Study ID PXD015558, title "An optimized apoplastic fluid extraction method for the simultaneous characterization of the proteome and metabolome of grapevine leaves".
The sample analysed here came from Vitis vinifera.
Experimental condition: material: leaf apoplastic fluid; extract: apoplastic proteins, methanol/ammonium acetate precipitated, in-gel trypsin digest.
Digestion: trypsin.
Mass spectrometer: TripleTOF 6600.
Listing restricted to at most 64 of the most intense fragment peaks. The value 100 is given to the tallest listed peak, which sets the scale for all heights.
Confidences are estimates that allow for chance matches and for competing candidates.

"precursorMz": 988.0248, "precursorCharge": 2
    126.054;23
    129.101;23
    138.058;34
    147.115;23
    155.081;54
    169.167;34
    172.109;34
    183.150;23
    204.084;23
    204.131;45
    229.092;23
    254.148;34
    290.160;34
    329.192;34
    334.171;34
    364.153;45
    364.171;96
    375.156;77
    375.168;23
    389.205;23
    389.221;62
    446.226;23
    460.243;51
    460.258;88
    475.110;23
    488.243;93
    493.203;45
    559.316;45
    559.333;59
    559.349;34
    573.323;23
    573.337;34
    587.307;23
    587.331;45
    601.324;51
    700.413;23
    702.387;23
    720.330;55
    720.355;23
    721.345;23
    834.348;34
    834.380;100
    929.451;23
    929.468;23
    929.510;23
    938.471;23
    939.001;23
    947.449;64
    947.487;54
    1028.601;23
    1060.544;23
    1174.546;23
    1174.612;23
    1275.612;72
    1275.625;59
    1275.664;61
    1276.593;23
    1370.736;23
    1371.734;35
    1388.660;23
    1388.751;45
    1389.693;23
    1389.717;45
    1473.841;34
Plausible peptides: {"VPGYGLITNIINGGIEC[Carbamidomethyl]GK": 0.99}
Molecular formula: C87H143N23O27S
Precursor error: +5.4 ppm
Bond coverage: 13 of 18
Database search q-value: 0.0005
Neutral mass: 1974.035 Da
Stretches of unproven order: P2-G3, Y4-L6, G13-I15
Fragment ions:
129.101,y1-H2O
147.115,y1
204.131,y2
229.092,int NGG
254.148,b3
334.171,int YGL
364.171,y3
375.168,int PGYG
488.243,int PGYGL
493.203,y4
559.316,a6
587.307,b6
601.324,int PGYGLI
700.413,b7
720.330,y7
721.345,y7 isotope
834.380,y8
929.451,y9-H2O
929.468,y18-H2O++
938.471,y18++
947.449,y9
1028.601,b10
1060.544,y10
1174.612,y11
1275.625,y12
1370.736,y13-H2O
1371.734,y13-NH3
1388.751,y13